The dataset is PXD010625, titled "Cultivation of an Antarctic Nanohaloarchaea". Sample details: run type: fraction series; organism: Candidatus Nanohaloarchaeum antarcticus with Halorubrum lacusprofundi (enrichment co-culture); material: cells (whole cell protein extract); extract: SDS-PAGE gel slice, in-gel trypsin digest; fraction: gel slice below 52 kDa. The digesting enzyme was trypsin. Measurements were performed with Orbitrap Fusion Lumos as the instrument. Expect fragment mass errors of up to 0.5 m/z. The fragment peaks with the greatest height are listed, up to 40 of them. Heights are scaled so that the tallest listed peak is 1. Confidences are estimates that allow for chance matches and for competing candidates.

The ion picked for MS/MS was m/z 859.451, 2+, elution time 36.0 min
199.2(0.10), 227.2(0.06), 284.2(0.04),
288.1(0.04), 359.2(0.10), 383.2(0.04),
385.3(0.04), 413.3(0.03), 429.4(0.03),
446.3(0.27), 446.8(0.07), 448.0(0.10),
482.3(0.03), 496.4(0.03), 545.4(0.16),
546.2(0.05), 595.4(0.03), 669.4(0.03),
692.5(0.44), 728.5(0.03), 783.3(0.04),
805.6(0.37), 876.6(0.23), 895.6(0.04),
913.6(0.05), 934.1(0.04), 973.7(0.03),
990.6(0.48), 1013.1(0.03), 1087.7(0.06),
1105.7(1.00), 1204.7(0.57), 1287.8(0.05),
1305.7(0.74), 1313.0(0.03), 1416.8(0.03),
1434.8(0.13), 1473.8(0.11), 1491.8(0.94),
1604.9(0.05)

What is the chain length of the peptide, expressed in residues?
It has 16 residues.

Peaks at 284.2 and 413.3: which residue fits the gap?
A difference of 129.1 is observed; it matches glutamate (E), residue mass 129.0.

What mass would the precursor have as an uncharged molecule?
(m/z − 1.00728) × 2 = 1716.887 Da.

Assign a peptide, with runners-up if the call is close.
LLGETVDNALFVSPSR (very likely, 90%)

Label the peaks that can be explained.
y(10) 1105.7
y(14) 1491.8
y(12) 1305.7
y(11) 1204.7
y(9) 990.6
y(6) 692.5
y(7) 805.6
y(4) 446.3
y(8) 876.6
y(5) 545.4
y(13) 1434.8
y(14)-H2O 1473.8
a(2) 199.2
y(3) 359.2
b(2) 227.2
y(10)-H2O 1087.7
b(9) 913.6
y(5) iso1 546.2
y(12)-H2O 1287.8
y(15) 1604.9
b(3) 284.2
b(9)-H2O 895.6
a(4) 385.3
y(4)-NH3 429.4
b(5)-H2O 496.4
b(4) 413.3
y(9)-NH3 973.7
y(13)-H2O 1416.8
b(7) 728.5
b(6)-H2O 595.4

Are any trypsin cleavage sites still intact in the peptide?
Zero.

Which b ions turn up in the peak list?
b2, b3, b4, b7 and b9.

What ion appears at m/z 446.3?
m/z 446.3 represents y(4), namely the last 4 residues (SPSR), charge 1+.